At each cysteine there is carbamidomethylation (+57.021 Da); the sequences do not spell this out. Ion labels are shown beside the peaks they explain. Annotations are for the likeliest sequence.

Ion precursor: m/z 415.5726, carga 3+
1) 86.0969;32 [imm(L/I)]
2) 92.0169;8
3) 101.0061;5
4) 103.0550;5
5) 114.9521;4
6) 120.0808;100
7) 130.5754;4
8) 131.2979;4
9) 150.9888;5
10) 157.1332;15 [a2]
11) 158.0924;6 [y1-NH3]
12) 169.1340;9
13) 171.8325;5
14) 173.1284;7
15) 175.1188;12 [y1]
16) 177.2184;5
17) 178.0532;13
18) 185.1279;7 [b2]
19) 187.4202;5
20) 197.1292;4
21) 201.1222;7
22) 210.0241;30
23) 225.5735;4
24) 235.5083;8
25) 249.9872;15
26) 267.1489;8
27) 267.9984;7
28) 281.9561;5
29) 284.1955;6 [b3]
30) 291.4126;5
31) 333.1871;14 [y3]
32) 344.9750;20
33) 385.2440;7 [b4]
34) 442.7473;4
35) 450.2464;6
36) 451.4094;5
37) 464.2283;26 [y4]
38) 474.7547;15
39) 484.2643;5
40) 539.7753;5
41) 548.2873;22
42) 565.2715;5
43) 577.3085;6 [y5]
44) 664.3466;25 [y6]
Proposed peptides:
- ALVTPVSLMSAR, probability 99%
Formula: C54H97N15O16S; Error: +0.1 ppm; Intensity explained: 30%

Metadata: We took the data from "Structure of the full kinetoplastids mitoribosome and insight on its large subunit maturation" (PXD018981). The study covers Leishmania tarentolae and Trypanosoma cruzi cruzi. The digest was prepared with trypsin. Instrument: Q Exactive.